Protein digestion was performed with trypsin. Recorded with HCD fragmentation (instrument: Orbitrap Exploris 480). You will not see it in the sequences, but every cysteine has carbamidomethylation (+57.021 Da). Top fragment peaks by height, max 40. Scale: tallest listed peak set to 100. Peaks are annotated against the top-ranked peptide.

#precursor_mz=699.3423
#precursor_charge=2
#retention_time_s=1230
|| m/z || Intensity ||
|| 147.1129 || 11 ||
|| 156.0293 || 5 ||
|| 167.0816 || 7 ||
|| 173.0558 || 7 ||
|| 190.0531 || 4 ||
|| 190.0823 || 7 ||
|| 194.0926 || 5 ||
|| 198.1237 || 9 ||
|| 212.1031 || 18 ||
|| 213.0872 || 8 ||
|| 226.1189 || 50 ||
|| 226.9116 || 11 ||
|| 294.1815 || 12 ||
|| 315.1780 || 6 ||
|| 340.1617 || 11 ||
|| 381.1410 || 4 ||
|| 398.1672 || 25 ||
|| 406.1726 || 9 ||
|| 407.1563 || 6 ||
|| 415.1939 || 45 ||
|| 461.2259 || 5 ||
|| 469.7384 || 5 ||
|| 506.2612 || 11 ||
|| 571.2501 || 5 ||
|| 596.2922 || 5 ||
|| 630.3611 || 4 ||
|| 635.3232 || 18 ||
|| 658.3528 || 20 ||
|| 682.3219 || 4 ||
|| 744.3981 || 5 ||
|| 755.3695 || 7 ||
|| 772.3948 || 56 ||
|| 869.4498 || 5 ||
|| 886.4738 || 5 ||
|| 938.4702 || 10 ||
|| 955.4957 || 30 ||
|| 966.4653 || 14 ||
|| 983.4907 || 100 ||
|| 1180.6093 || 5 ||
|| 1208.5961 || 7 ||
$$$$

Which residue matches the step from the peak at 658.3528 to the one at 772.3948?
It works out to 114.0420, which fits asparagine (N) (residue mass 114.0429).

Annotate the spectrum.
y2 +NG at 190.08; y4 +PQ at 415.19; b3 +GTR at 315.18; b6 +LTE at 658.35; b7 +N at 772.39; b8 +P at 869.45; b9 +N at 983.49; b11 +PQ at 1208.60; y2-NH3 at 173.06; y4-NH3 at 398.17; b7-NH3 at 755.37; b9-NH3 at 966.47; b11-NH3 2+ at 596.29; a6 at 630.36; a7 at 744.40; a9 at 955.50; a11 at 1180.61; int. PQ-CO at 198.12; int. NP at 212.10; int. PQ at 226.12; int. NPQ at 340.16

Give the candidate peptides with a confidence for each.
{"GTRLTENPNPQNG": "confident"}

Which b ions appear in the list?
b3, b6, b7, b8, b9 and b11.

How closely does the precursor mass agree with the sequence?
The m/z should be 699.3420 in theory, so the error is +0.4 ppm.